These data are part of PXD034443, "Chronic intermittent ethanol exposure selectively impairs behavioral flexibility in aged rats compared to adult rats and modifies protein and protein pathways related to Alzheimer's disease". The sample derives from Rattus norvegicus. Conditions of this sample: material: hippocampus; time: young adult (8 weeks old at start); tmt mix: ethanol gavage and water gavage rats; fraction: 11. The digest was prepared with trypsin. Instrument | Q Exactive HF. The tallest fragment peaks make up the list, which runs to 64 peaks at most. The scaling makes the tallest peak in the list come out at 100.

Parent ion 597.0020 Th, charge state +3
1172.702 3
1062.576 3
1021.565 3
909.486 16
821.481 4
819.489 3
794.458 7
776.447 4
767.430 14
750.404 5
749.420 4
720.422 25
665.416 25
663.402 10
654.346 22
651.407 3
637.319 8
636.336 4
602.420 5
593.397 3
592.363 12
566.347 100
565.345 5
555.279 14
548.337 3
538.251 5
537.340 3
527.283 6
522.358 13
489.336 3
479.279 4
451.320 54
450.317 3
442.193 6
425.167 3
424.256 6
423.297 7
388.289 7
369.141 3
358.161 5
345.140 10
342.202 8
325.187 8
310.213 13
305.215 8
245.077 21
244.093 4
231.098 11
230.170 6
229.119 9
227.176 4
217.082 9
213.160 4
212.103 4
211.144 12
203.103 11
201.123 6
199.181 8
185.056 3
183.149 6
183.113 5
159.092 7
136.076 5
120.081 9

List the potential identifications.
TENPLVLIDEVDK[TMTpro]
Assignment confidence: secure

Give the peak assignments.
y1 +K[TMTpro] at 451.320; y2 +D at 566.347; y3 +V at 665.416; y4 +E at 794.458; y5 +D at 909.486; b2 +TE at 231.098; b3 +N at 345.140; b4 +P at 442.193; b5 +L at 555.279; b6 +V at 654.346; b7 +L at 767.430; y2-H2O at 548.337; y4-H2O at 776.447; b4-NH3 at 425.167; b5-NH3 at 538.251; b6-H2O at 636.336; b6-NH3 at 637.319; b7-H2O at 749.420; b7-NH3 at 750.404; a2 at 203.103; a5 at 527.283; PL-CO internal at 183.149; LI-CO internal at 199.181; ID-CO internal at 201.123; PL internal at 211.144; NP internal at 212.103; LV internal at 213.160; DE-CO internal at 217.082; LI internal at 227.176; ID internal at 229.119; EN internal at 244.093; DE internal at 245.077; PLV internal at 310.213; NPL internal at 325.187; LID internal at 342.202; IDE internal at 358.161; PLVL internal at 423.297; NPLV internal at 424.256; PLVLID internal at 651.407; intact tag at 305.215

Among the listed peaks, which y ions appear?
y1, y2, y3, y4 and y5.

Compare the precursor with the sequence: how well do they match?
The calculated value is m/z 597.0020, and the resulting error is 0.0 ppm.